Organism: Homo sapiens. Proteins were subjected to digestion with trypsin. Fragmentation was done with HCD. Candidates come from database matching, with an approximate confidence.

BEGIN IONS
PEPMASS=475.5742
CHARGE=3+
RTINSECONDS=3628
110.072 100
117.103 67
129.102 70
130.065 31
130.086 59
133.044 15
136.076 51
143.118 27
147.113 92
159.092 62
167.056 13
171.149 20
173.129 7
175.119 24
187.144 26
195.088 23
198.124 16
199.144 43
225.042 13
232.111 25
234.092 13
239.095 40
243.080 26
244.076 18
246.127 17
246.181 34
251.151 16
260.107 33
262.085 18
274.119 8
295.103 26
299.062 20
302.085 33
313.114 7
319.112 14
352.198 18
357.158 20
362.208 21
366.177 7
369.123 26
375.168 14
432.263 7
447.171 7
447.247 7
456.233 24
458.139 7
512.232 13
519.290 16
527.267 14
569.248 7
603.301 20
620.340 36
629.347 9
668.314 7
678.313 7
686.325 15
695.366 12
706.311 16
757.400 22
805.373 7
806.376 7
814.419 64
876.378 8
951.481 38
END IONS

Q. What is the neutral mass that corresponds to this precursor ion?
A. 1423.701 Da. Working: subtract the proton mass 1.00728 from the m/z, then multiply by 3.

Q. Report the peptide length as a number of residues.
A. It has 12 residues.

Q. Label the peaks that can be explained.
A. 147.113 = y1 +K | 246.181 = y2 +V | 432.263 = y3 +W | 519.290 = y4 +S | 620.340 = y5 +T | 757.400 = y6 +H | 814.419 = y7 +G | 951.481 = y8 +H | 260.107 = b2 +VC(cam) | 668.314 = b6 | 805.373 = b7 +H | 129.102 = y1-18 | 130.086 = y1-17 | 456.233 = b4-18 | 232.111 = a2 | 352.198 = int TLH | 357.158 = int C(cam)TL-18 | 375.168 = int C(cam)TL | 512.232 = int C(cam)TLH | 110.072 = imm(H) | 133.044 = imm(C(cam)) | 159.092 = imm(W) | 806.376 = b7 isotope

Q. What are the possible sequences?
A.
1. VC(cam)TLHGHTSWVK, high, 99%

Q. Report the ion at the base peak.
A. The ion imm(H) accounts for m/z 110.072: the immonium ion of histidine.